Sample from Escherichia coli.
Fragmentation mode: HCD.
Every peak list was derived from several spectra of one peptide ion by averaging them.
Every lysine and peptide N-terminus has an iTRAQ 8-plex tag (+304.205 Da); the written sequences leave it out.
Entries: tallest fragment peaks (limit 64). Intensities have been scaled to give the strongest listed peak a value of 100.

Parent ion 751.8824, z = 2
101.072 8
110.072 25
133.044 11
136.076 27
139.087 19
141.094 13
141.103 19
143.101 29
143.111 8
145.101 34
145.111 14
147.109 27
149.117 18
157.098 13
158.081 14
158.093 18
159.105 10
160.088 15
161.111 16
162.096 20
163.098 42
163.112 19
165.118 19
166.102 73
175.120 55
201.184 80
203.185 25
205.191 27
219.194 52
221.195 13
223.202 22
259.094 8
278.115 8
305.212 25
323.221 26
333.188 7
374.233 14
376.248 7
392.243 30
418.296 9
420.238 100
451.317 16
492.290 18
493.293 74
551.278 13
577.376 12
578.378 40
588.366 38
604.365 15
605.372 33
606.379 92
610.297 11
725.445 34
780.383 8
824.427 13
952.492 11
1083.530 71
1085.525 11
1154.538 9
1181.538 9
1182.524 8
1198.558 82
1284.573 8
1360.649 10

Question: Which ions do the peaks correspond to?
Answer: 175.120 -> y1 +R, 333.188 -> y3 +TG, 610.297 -> y5 +YN, 824.427 -> y7 +TL, 952.492 -> y8 +Q, 1083.530 -> y9 +M, 420.238 -> b1 +N[+0.9840], 551.278 -> b2 +M, 780.383 -> b4 +QT, 158.093 -> y1-17, 392.243 -> a1, 101.072 -> immonium Q, 136.076 -> immonium Y, 305.212 -> tag ion

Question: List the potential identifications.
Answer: {"N[+0.9840]MQTLYNTGR": "99%"}

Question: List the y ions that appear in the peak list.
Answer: y1, y3, y5, y7, y8 and y9.